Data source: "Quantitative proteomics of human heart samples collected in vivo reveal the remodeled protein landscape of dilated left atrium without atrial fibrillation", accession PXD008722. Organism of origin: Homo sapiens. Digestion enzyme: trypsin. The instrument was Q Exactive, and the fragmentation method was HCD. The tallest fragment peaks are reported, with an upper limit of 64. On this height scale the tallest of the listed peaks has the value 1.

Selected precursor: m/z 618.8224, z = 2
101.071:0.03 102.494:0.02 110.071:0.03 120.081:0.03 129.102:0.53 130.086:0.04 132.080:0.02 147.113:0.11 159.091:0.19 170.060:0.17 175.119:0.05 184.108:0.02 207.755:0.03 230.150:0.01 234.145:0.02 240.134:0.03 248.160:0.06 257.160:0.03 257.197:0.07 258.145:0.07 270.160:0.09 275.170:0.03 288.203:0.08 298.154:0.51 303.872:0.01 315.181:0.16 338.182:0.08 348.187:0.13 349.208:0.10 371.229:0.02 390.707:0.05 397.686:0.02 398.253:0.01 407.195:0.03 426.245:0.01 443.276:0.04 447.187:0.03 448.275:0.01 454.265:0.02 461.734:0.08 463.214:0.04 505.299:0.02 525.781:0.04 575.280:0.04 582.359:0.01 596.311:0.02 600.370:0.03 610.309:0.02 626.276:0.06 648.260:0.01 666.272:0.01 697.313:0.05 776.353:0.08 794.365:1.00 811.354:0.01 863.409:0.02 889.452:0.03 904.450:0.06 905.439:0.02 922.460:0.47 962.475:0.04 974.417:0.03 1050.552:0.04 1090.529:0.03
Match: WKKPAYDGGSK
Confidence: near certain
Modifications: none; Bond coverage: 9 of 10; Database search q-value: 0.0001; From protein: Titin (TTN, Q8WZ42); Location: 25550-25560; Taxon: Homo sapiens; Observed mass: 1235.630 Da; Residues whose order the peaks leave open: none
Peaks accounted for: 147.113 -> y(1); 234.145 -> y(2); 348.187 -> y(4); 463.214 -> y(5); 626.276 -> y(6); 697.313 -> y(7); 794.365 -> y(8); 397.686 -> y(8)++; 922.460 -> y(9); 461.734 -> y(9)++; 1050.552 -> y(10); 525.781 -> y(10)++; 315.181 -> b(2); 443.276 -> b(3); 889.452 -> b(7); 1090.529 -> b(10); 129.102 -> y(1)-H2O; 130.086 -> y(1)-NH3; 776.353 -> y(8)-H2O; 904.450 -> y(9)-H2O; 905.439 -> y(9)-NH3; 298.154 -> b(2)-NH3; 426.245 -> b(3)-NH3; 610.309 -> prec-NH3++; 257.197 -> internal-KK; 447.187 -> internal-PAYD; 159.091 -> immonium W